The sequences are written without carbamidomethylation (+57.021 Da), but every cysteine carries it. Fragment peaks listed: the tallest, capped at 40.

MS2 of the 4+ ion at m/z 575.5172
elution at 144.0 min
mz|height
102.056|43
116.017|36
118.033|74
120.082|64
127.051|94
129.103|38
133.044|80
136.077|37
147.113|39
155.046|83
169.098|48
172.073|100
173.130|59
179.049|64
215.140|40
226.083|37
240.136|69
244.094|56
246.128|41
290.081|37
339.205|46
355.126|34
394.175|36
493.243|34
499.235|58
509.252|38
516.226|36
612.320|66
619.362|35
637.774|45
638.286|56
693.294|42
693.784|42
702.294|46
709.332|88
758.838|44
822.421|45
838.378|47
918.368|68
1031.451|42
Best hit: GNPAAVCLLENELDEDM[+15.9949]HQK, probability 90%
Chemical formula: C94H151N27O36S2; Theoretical neutral mass: 2298.0256 Da; Protein match: Phenazine biosynthesis-like domain-containing protein (PBLD, P30039); Protein positions: 18-37; Stretches of unproven order: G1-N2, P3-L8, N11-E12, D14-Q19
Peak annotations: 102.056 imm(E) | 129.103 y(1)-H2O | 133.044 imm(C(cam)) | 147.113 y(1) | 155.046 b(2)-NH3 | 172.073 b(2) | 240.136 PAA internal | 339.205 PAAV internal | 394.175 b(5)-NH3 | 493.243 b(6)-NH3 | 499.235 PAAVC internal | 516.226 y(8)++ | 612.320 PAAVCL internal | 637.774 y(10)++ | 693.294 y(11)-H2O++ | 693.784 y(11)-NH3++ | 702.294 y(11)++ | 758.838 y(12)++ | 918.368 y(7) | 1031.451 y(8)

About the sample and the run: Material from Homo sapiens was analysed. Protease for the digest: trypsin. Fragmentation: HCD.